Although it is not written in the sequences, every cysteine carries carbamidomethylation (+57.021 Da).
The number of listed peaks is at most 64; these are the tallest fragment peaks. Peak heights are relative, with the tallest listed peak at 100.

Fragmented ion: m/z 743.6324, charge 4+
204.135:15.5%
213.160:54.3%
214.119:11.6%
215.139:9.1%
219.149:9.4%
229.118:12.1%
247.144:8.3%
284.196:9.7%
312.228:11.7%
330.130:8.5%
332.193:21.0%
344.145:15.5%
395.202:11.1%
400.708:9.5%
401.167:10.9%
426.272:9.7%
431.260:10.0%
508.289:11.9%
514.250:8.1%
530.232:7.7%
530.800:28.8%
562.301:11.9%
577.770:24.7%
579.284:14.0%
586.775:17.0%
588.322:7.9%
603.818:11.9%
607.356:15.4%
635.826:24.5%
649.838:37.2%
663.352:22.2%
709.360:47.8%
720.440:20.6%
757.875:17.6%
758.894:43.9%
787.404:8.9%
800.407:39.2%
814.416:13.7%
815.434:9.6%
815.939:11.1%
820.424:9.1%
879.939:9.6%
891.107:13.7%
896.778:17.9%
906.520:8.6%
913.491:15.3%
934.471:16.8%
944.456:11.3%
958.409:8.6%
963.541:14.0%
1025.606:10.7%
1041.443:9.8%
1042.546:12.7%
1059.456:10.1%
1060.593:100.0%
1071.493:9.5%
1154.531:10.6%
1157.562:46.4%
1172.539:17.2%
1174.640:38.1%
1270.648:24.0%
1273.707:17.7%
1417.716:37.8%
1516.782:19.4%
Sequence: AVLN[Deamidated]DVAKDEGQTIVFIDEIHTMVGAGK
How sure: highly likely
Modified residues: deamidation on N4
Mass error: -0.1 ppm
Bonds covered: 15 of 27
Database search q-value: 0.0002
From protein: Chaperone protein ClpB (clpB1, Q0K9H5)
Protein positions: 260-287
Order not shown by the fragments: A1-V2, N4-D5, V6-T13, D18-E19, G25-A26, G27-K28
Identified fragments:
204.135 → y2
332.193 → y4
431.260 → y5
562.301 → y6
663.352 → y7
800.407 → y8
400.708 → y8(2+)
913.491 → y9
1157.562 → y11
579.284 → y11(2+)
1270.648 → y12
635.826 → y12(2+)
1417.716 → y13
709.360 → y13(2+)
1516.782 → y14
758.894 → y14(2+)
815.434 → y15(2+)
896.778 → y25(3+)
934.471 → y26(3+)
284.196 → b3
514.250 → b5
213.160 → int VL
215.139 → int TI
219.149 → int VF-CO
229.118 → int LN[Deamidated]
247.144 → int VF
330.130 → int N[Deamidated]DV
344.145 → int LN[Deamidated]D
401.167 → int N[Deamidated]DVA
815.939 → y15(2+) 13C

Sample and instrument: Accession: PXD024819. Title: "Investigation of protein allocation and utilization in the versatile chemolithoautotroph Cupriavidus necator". Sample organism: Cupriavidus necator H16. Sample details: strain: H16 (DSM 428); genome: GCA_000009285.2; material: whole cells; setting: chemostat steady state; medium: minimal medium, ammonium limitation (fructose carbon source); dilution rate: 0.20 per hour. Enzyme used for proteolysis: trypsin. Fragmentation: HCD; instrument: Q Exactive HF.